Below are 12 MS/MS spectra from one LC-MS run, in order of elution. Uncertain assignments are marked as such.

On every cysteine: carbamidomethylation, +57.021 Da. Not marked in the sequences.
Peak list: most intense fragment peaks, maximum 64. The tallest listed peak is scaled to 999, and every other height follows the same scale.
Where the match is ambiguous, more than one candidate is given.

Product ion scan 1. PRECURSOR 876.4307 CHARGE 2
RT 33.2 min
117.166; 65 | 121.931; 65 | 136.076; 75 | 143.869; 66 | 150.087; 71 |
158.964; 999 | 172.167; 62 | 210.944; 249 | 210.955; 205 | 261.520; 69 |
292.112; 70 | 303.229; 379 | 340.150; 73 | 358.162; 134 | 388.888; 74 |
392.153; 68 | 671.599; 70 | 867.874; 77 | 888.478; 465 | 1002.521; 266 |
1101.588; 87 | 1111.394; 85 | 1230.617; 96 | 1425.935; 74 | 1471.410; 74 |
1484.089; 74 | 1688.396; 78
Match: ELDYEVNPTQTEGKK isolated at M+1
Confidence in the match: 90%
Protein match: Photosystem II assembly factor Ycf39 (ycf39, P74429)
Identified fragments: 136.08 = imm(Y); 340.15 = b3-H2O; 358.16 = b3; 888.48 = y8; 1002.52 = y9; 1101.59 = y10

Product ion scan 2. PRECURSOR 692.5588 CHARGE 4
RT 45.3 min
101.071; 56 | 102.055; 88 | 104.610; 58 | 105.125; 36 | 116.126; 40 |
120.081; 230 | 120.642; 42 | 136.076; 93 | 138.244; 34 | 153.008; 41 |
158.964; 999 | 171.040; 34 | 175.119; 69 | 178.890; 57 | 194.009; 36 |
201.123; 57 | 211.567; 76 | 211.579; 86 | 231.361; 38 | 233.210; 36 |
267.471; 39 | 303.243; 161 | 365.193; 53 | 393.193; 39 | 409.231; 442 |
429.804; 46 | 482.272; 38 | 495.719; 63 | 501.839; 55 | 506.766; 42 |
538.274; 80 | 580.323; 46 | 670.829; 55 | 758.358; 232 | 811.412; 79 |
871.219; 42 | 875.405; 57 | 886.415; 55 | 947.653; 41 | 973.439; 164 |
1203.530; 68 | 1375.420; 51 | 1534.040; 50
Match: QVHSFFEDSQDLETESQGYEPHR isolated at M+2
Confidence in the match: 90%
Protein match: Slr1472 protein (slr1472, P74156)
Identified fragments: 101.07 = a1; 102.06 = imm(E); 120.08 = imm(F); 136.08 = imm(Y); 175.12 = y1; 365.19 = b3; 409.23 = y3; 495.72 = b8^2; 538.27 = y4; 758.36 = y6; 875.41 = b7; 886.42 = y7; 1203.53 = y10

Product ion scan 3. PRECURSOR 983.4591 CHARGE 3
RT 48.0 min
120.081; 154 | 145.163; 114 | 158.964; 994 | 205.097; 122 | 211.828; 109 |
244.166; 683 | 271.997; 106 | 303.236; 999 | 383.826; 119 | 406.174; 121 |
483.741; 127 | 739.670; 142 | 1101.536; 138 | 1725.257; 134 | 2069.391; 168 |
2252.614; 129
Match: FGSNPENDQVEYHVTVTTEVNDIDPK isolated at M+1
Confidence in the match: 60%
Identified fragments: 120.08 = imm(F); 205.10 = b2; 244.17 = y2; 406.17 = b4; 1101.54 = y19^2

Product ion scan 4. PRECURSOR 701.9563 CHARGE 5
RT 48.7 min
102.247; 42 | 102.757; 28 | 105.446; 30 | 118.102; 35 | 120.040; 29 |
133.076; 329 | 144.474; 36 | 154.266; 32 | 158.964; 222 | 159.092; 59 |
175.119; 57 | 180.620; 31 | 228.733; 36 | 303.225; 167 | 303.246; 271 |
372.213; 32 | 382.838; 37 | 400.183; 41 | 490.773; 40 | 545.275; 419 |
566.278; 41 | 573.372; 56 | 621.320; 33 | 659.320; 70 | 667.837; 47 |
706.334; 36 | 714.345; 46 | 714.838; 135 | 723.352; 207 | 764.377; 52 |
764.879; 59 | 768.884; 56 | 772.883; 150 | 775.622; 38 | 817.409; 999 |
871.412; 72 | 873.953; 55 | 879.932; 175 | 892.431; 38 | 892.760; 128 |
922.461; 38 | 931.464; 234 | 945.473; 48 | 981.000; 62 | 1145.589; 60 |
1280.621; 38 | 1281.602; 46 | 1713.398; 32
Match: QLVCHGHITVN[+0.9840]GQVVDIPSYQCRPGDIVSVR isolated at M+1
Confidence in the match: 90%
Protein match: Small ribosomal subunit protein uS4 (rpsD, P48939)
Identified fragments: 175.12 = y1; 400.18 = int(VN[+0.9840]GQ); 545.28 = y14^3; 573.37 = y5; 659.32 = b12^2; 714.35 = b13-H2O^2; 714.84 = b13-NH3^2; 723.35 = b13^2; 764.38 = b14-NH3^2; 764.88 = b14-NH3^2 iso1; 768.88 = y13^2; 772.88 = b14^2; 817.41 = y14^2; 873.95 = y15^2; 879.93 = b16^2; 922.46 = y16-H2O^2; 931.46 = y16^2; 945.47 = b8; 981.00 = y17^2; 1145.59 = b10

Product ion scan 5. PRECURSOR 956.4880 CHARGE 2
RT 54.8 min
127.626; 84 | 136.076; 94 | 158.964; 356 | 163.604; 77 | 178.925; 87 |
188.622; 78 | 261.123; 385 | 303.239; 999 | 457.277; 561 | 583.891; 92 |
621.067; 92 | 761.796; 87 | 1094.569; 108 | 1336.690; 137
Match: NSPYIIEAQYQFPVNK isolated at M+1
Confidence in the match: 60%
Identified fragments: 136.08 = imm(Y); 457.28 = y4; 1094.57 = y9; 1336.69 = y11

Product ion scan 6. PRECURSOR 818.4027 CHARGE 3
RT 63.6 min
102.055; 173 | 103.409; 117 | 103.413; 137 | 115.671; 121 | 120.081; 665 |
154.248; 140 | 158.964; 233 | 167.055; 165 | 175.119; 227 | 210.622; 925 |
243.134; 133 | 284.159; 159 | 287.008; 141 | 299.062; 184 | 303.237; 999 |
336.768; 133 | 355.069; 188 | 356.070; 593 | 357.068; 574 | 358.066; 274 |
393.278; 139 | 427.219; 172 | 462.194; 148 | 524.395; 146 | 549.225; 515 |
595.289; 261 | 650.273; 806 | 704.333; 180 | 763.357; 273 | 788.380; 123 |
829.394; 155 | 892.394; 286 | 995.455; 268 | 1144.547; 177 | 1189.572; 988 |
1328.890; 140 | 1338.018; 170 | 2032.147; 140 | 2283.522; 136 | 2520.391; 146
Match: LEANLGSFTVTEPSIELTSGDDR isolated at M+2
Confidence in the match: 90%
Protein match: Photosystem II extrinsic protein U (psbU, Q55332)
Identified fragments: 102.06 = imm(E); 120.08 = imm(F); 175.12 = y1; 243.13 = b2; 427.22 = int(VTEP); 462.19 = y4; 549.23 = y5; 595.29 = y11^2; 650.27 = y6; 763.36 = y7; 892.39 = y8; 1189.57 = y11

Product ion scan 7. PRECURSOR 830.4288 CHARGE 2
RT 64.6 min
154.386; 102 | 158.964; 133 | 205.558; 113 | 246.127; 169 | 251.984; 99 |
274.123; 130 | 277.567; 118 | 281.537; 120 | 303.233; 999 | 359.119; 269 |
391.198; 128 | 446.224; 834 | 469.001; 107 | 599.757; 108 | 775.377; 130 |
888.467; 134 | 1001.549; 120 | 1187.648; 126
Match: DENLSVIISEIPSDK isolated at M+1
Confidence in the match: 90%
Protein match: CyanoP (psbP, P73952)
Identified fragments: 359.12 = b3; 446.22 = y4; 775.38 = y7; 888.47 = y8; 1001.55 = y9; 1187.65 = y11

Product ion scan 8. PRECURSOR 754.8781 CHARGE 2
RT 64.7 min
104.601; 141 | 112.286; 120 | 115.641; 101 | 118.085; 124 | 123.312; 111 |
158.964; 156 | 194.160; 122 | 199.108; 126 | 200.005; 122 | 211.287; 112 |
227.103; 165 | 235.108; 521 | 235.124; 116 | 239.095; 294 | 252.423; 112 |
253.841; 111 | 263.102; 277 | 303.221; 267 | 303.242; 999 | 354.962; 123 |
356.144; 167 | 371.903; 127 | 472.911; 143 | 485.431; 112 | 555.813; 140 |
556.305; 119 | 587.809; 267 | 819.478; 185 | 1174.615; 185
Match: DFAPEEISAM[+15.9949]ILR isolated at M+1
Confidence in the match: 70%
Identified fragments: 235.11 = a2; 263.10 = b2; 356.14 = int(PEE); 555.81 = y10-CH4SO^2; 587.81 = y10^2; 819.48 = y7; 1174.62 = y10

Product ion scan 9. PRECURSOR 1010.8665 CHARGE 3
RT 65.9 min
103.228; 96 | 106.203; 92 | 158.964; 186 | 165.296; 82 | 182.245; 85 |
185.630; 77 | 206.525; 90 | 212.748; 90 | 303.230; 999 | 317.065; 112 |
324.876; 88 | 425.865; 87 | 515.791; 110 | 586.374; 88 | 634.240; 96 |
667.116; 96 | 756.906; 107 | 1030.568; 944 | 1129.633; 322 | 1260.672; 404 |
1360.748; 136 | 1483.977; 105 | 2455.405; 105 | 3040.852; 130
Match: GDTATGGTKPAILETGAQVMVPLFIAQGER isolated at M+2
Confidence in the match: 60%
Identified fragments: 515.79 = y9^2; 1030.57 = y9; 1129.63 = y10; 1260.67 = y11

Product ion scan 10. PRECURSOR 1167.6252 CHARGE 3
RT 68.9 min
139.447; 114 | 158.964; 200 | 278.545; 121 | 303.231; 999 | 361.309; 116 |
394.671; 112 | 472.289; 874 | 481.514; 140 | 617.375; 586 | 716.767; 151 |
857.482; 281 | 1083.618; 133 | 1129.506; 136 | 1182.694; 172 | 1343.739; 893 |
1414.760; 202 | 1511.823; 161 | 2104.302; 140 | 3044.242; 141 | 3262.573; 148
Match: RYILAPAGLQVGM[+15.9949]TVIAGEEAPFEIGNTLPLSR isolated at M+1
Confidence in the match: 60%
Identified fragments: 472.29 = y4; 617.38 = b5; 857.48 = y8; 1083.62 = b10; 1182.69 = b11; 1343.74 = y12; 1414.76 = y13

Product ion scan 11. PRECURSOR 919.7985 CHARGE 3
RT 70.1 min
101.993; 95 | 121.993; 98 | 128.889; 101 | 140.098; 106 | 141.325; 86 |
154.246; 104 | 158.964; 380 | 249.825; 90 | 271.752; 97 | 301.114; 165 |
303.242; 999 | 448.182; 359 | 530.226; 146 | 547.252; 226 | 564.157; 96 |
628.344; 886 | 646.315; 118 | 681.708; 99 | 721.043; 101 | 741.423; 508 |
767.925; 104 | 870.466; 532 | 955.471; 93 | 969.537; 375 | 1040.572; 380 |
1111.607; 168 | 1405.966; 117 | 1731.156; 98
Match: DGQFVVPTDENASATLAAVELPENLR isolated at M+1
Confidence in the match: 90%
Protein match: Phosphate-binding protein (pstS, Q55199)
Identified fragments: 301.11 = b3; 448.18 = b4; 530.23 = b5-NH3; 547.25 = b5; 628.34 = y5; 646.32 = b6; 741.42 = y6; 870.47 = y7; 969.54 = y8; 1040.57 = y9; 1111.61 = y10

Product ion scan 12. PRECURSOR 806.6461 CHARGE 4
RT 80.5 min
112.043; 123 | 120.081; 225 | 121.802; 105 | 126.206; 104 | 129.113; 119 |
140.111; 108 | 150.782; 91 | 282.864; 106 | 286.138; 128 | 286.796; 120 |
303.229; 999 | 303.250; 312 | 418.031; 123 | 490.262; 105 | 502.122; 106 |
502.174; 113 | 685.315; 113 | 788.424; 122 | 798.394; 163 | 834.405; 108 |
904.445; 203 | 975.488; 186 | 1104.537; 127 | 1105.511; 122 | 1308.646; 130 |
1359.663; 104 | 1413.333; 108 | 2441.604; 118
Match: QVGEAEAIFGTVTTQEVADAVEAATNQSLDR isolated at M+3
Confidence in the match: 60%
Identified fragments: 120.08 = imm(F); 129.11 = imm(R); 286.14 = int(VGE); 490.26 = y4; 685.32 = b7; 798.39 = b8; 904.45 = y8; 975.49 = y9; 1104.54 = y10; 1359.66 = y26-H2O^2

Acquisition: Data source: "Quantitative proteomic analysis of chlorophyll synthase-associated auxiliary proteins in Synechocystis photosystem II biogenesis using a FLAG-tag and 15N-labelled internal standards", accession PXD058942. The sample material stems from Synechocystis sp. PCC 6803. Thylakoid membranes solubilized with dodecyl-maltoside and glycol-diosgenin; anti-FLAG immunoaffinity purification of FLAG-ChlG; eluate spiked with 15N-labelled concatenated peptide standard; Lys-C/trypsin digestion; LC-MS/MS on Q Exactive HF. Recorded for this sample: strain: FLAG-ChlG/ΔchlG/ΔhliC; genotype: FLAG-tagged ChlG, chlG deletion, hliC knockout; material: thylakoid membranes; treatment: high light (300 µmol photons m-2 s-1); time: 2 h high light; medium: BG11; extract: anti-FLAG pulldown of FLAG-ChlG complexes. The digest was prepared with trypsin. The measurements were made on Q Exactive HF.